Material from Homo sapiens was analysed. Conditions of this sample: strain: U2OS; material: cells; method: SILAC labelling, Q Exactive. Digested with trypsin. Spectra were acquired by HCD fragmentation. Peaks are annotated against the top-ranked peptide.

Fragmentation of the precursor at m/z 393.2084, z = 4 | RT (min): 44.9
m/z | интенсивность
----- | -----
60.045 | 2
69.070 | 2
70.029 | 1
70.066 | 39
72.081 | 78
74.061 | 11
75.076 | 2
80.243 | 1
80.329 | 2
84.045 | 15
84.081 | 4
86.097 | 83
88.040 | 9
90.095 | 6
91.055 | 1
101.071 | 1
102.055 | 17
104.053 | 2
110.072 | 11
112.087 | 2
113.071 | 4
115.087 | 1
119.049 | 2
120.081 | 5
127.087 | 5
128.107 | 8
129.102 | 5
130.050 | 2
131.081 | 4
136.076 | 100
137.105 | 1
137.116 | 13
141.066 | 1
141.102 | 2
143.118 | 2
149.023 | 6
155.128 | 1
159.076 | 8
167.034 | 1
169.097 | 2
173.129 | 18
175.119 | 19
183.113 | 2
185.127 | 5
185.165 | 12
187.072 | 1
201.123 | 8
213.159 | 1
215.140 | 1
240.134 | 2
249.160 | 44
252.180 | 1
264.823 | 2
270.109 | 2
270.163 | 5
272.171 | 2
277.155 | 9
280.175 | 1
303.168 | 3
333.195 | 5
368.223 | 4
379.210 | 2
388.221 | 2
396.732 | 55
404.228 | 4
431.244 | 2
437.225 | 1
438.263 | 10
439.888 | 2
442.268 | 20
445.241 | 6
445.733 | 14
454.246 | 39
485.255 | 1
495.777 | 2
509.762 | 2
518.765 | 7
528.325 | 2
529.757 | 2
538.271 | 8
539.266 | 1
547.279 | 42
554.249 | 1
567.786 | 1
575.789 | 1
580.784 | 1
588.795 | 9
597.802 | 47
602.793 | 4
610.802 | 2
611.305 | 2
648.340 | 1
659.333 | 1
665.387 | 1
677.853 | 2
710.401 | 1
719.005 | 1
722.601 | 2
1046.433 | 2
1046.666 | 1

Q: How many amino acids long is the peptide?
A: The peptide is 14 residues long.

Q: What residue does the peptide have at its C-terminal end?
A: R, that is, arginine.

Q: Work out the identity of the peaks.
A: 175.119 y1 +R | 368.223 y6^2+ | 396.732 y7^2+ +G | 264.823 y7^3+ | 454.246 y8^2+ +N(deam) | 303.168 y8^3+ | 518.765 y9^2+ +E | 547.279 y10^2+ +G | 597.802 y11^2+ +T | 277.155 b2 +YI | 388.221 y7-NH3^2+ | 445.733 y8-NH3^2+ | 509.762 y9-H2O^2+ | 538.271 y10-H2O^2+ | 588.795 y11-H2O^2+ | 249.160 a2 | 131.081 int(TG-CO) | 141.066 int(TG-H2O) | 141.102 int(PA-CO) | 159.076 int(TG) | 169.097 int(PA) | 173.129 int(VT-CO) | 183.113 int(VT-H2O) | 185.165 int(IV-CO) | 187.072 int(GE) | 201.123 int(VT) | 213.159 int(IV) | 70.066 imm. P | 72.081 imm. V | 74.061 imm. T | 84.045 imm. E-H2O | 86.097 imm. L/I | 102.055 imm. E | 110.072 imm. H | 112.087 imm. R-NH3 | 136.076 imm. Y

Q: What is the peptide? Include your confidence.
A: YIVTGEN(deam)GHRPAVR, probability 99%

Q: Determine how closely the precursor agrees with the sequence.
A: The calculated m/z is 393.2088, so the error is -0.9 ppm.